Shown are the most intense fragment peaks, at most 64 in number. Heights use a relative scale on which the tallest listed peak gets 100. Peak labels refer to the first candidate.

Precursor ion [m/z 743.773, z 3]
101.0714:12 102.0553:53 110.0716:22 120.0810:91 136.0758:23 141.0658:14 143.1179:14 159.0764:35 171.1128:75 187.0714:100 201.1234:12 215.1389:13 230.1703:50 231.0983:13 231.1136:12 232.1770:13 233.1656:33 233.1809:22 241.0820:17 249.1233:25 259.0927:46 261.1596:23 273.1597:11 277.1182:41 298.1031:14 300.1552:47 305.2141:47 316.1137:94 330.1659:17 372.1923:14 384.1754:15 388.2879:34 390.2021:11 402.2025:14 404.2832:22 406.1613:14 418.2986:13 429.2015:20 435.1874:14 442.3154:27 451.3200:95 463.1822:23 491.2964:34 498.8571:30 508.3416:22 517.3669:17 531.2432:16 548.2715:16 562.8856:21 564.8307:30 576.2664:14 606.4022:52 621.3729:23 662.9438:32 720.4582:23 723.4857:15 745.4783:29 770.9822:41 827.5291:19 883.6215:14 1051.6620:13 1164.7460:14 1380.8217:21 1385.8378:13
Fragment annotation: y1 (451.3200), y2 (883.6215), y2^2 (442.3154), y3^2 (498.8571), y4^2 (562.8856), y5^2 (606.4022), y6^2 (662.9438), y7^2 (720.4582), y8^2 (770.9822), y9^2 (827.5291), b2 (171.1128), b3 (300.1552), b4 (429.2015), b5 (576.2664), a2 (143.1179), a5 (548.2715), int GEE-H2O (298.1031), int GEE (316.1137), int LTD (330.1659), int EFL-H2O (372.1923), int EFL (390.2021), int EEF (406.1613), int GEEF (463.1822), immonium Q (101.0714), immonium E (102.0553), immonium F (120.0810), cleaved tag (305.2141)
Proposed sequence: IGEEFLTDLSQLK(+304.21)K(+304.21)
Assignment confidence: very high
Formula: C89[13C]14H171N19[15N]4O30 | Cleavages seen: 12 of 13 | From protein: Glycogen phosphorylase, brain form (PYGB, P11216) | Protein's organism: Homo sapiens | Precursor neutral mass: 2228.297 Da | Order taken from the database: I1-G2

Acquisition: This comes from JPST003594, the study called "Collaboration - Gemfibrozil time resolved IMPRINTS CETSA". The sample material stems from Homo sapiens. The sample: strain: PC3; fraction: 12. The digestion used trypsin. The instrument in this experiment was Q Exactive; ions were fragmented by HCD.